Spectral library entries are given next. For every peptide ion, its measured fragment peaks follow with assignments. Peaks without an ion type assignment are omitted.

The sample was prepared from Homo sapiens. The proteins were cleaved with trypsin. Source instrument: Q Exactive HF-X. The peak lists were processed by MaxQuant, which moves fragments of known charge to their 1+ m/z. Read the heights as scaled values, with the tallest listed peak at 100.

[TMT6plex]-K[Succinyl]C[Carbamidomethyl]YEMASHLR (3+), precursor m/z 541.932
#1 102.0552 : 10 [E immonium]
#2 104.0530 : 10 [M immonium]
#3 110.0715 : 37 [H immonium]
#4 133.0434 : 37 [C(cam) immonium]
#5 136.0761 : 100 [Y immonium]
#6 158.0930 : 5 [y1-NH3]
#7 175.1195 : 35 [y1]
#8 225.0989 : 10 [internal SH]
#9 230.1709 : 39 [whole tag]
#10 288.2041 : 8 [y2]
#11 296.1364 : 7 [internal ASH]
#12 408.2366 : 6 [y3-NH3]
#13 425.2634 : 6 [y3]
#14 458.2826 : 91 [b1]
#15 512.2954 : 22 [y4]
#16 583.3329 : 29 [y5]
#17 590.3187 : 22 [a2]
#18 618.3135 : 54 [b2]
#19 714.3738 : 31 [y6]
#20 753.3812 : 10 [a3]
#21 781.3779 : 9 [b3]
#22 843.4174 : 8 [y7]
Confidence in the match: probable

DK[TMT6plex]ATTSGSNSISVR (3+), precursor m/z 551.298
#1 112.0872 : 5 [R-NH3 immonium]
#2 145.0613 : 5 [internal SG]
#3 155.0822 : 6 [internal AT-H2O]
#4 158.0930 : 9 [y1-NH3]
#5 173.0927 : 5 [internal AT]
#6 175.1196 : 32 [y1]
#7 230.1711 : 100 [whole tag]
#8 344.1947 : 6 [y3-NH3]
#9 361.2207 : 16 [y3]
#10 429.3037 : 10 [internal K[TMT6plex]A]
#11 473.2947 : 57 [b2]
#12 516.3362 : 7 [a3]
#13 544.3317 : 31 [b3]
#14 561.3367 : 13 [y5]
#15 675.3803 : 12 [y6]
#16 762.4144 : 10 [y7]
#17 819.4351 : 11 [y8]
#18 906.4680 : 9 [y9]
#19 1007.5150 : 15 [y10]
Confidence in the match: confident

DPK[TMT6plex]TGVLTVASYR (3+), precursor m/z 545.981
#1 136.0761 : 20 [Y immonium]
#2 158.0929 : 14 [y1-NH3]
#3 175.1195 : 44 [y1]
#4 185.0927 : 17 [a2]
#5 213.0877 : 7 [b2]
#6 230.1710 : 100 [whole tag]
#7 270.1828 : 7 [internal GVL]
#8 321.1570 : 13 [y2-NH3]
#9 408.1891 : 8 [y3-NH3]
#10 425.2156 : 8 [y3]
#11 455.3193 : 15 [internal PK[TMT6plex]]
#12 479.2263 : 8 [y4-NH3]
#13 496.2529 : 35 [y4]
#14 552.3362 : 13 [b3-H2O]
#15 570.3464 : 23 [b3]
#16 595.3217 : 31 [y5]
#17 613.3896 : 31 [internal PK[TMT6plex]TG]
#18 653.3839 : 7 [b4-H2O]
#19 696.3702 : 51 [y6]
#20 710.4057 : 12 [b5-H2O]
#21 712.4586 : 9 [internal PK[TMT6plex]TGV]
#22 728.4167 : 34 [b5]
#23 799.4903 : 15 [a6]
#24 809.4548 : 17 [y7]
#25 810.4572 : 25 [b6-NH3]
#26 827.4865 : 14 [b6]
Confidence in the match: confident